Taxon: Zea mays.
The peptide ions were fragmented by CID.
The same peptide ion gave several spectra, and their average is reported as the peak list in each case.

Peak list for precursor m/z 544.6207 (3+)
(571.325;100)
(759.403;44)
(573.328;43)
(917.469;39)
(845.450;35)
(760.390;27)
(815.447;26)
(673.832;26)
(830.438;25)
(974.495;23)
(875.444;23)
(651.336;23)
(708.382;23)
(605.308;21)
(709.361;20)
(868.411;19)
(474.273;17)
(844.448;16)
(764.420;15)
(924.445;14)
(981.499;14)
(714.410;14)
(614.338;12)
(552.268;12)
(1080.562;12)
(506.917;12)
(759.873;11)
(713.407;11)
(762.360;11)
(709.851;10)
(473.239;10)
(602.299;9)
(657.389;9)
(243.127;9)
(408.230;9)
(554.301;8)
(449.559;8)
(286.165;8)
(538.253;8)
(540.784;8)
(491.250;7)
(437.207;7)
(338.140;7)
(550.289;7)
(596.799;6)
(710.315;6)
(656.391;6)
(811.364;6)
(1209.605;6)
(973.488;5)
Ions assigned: 474.273 is y3+ +WIR, 571.325 is y4+ +P, 708.382 is y5+ +H, 868.411 is y6+ +C[+57.0215], 981.499 is y7+ +L, 491.250 is y7++, 1080.562 is y8+ +V, 540.784 is y8++, 1209.605 is y9+ +E, 605.308 is y9++, 673.832 is y10++ +H, 449.559 is y10+++, 473.239 is y11+++ +A, 759.873 is y12++ +T, 506.917 is y12+++, 552.268 is b5+, 651.336 is b6+ +V, 764.420 is b7+ +L, 924.445 is b8+ +C[+57.0215], 554.301 is y4-NH3+, 596.799 is y9-NH3++, 338.140 is int. AHE, 437.207 is int. AHEV
Sequence: LTAHEVLC[+57.0215]HPWIR (very high, 99%)
Modifications: carbamidomethylation on C8 | Formula: C74H114N22O18S | Share of listed intensity explained: 46%